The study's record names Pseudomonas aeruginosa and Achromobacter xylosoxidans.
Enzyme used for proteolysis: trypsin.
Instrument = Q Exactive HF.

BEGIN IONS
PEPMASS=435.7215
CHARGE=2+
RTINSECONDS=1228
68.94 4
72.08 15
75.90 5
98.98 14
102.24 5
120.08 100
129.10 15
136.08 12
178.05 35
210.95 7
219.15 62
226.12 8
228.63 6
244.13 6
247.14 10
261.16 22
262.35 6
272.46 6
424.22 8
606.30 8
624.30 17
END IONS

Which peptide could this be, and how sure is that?
1. FVEAYNK, probability 0.85

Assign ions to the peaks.
261.16 (y(2)), 424.22 (y(3)), 624.30 (y(5)), 247.14 (b(2)), 129.10 (y(1)-18), 244.13 (y(2)-17), 606.30 (y(5)-18), 219.15 (a(2)), 72.08 (immonium V), 120.08 (immonium F), 136.08 (immonium Y)

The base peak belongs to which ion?
The peak at m/z 120.08 is the ion immonium F, which here means the immonium ion of phenylalanine.

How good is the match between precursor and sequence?
+0.1 ppm, based on a calculated m/z of 435.7214.

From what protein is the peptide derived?
A-type flagellar hook-associated protein 2 (fliD, O33421, Pseudomonas aeruginosa), residues 292 to 298 (shared; other genes: 2).